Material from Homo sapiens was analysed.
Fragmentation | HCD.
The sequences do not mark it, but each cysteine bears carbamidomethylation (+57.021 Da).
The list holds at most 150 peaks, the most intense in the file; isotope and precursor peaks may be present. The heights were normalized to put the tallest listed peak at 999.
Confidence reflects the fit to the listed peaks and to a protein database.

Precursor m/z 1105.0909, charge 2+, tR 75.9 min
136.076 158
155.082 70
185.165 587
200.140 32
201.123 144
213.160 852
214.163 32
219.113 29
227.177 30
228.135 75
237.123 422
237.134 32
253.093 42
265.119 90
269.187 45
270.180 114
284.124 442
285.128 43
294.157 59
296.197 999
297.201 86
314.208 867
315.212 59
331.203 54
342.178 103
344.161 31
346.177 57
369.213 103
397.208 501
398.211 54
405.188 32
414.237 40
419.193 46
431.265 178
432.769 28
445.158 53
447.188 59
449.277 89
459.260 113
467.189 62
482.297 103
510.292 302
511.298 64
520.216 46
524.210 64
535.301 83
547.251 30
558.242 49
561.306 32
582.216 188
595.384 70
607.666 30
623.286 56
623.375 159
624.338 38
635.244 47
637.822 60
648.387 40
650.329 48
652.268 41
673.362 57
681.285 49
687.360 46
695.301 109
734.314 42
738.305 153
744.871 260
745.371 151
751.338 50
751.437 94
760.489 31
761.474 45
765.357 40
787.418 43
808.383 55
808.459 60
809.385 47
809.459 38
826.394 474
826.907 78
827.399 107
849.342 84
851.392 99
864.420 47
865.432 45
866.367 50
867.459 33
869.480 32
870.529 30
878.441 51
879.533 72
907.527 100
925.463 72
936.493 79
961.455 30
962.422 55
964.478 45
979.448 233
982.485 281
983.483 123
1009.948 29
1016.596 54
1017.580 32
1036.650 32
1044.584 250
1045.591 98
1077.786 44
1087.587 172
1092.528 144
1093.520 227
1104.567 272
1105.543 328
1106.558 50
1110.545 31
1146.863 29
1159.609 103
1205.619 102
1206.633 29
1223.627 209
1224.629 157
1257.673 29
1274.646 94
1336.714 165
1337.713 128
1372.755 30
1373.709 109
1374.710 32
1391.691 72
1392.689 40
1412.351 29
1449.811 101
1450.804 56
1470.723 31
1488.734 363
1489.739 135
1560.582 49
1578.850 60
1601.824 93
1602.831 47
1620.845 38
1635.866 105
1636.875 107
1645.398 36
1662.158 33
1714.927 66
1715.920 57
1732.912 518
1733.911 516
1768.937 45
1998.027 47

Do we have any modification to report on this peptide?
Nope.

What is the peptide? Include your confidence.
IVTYPGELLLQGVHDDVDII
Est. probability: 0.99

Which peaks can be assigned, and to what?
y7 = 826.394, y8 = 925.463, y9 = 982.485, y10 = 1110.545, y11 = 1223.627, y12 = 1336.714, y14 = 1578.850, y16 = 1732.912, b2 = 213.160, b3 = 314.208, b15 = 1635.866, y2-18 = 227.177, y7-18 = 808.383, y9-18 = 964.478, y10-18 = 1092.528, y10-17 = 1093.520, y11-18 = 1205.619, b3-18 = 296.197, b4-18 = 459.260, a2 = 185.165, int PG = 155.082, int VT = 201.123, int TY-28 = 237.123, int VH = 237.134, int HD = 253.093, int TY = 265.119, int PGE = 284.124, int GVH = 294.157, int PGEL = 397.208, int TYPG = 419.193, int DDVD = 445.158, int YPGE = 447.188, int VHDD = 467.189, int PGELL = 510.292, int PGELLL = 623.375, Imm-Y = 136.076, b2 13C = 214.163, int PGE 13C = 285.128, b3-18 13C = 297.201, b3 13C = 315.212, int PGEL 13C = 398.211, int PGELL 13C = 511.298, y7-18 13C = 809.385, y7 13C = 827.399, y9 13C = 983.483, y11 13C = 1224.629, y12 13C = 1337.713, b15 13C = 1636.875, y16 13C = 1733.911

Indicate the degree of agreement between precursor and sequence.
Taking 1105.0912 as the calculated m/z, the error equals -0.3 ppm.

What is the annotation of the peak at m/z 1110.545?
The peak at m/z 1110.545 comes from y10, that is, the last 10 residues (QGVHDDVDII), charge 1+.

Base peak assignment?
The annotation at m/z 296.197 is b3-18, which stands for the first 3 residues (IVT), charge 1+ after loss of water.

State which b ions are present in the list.
b2, b3 and b15.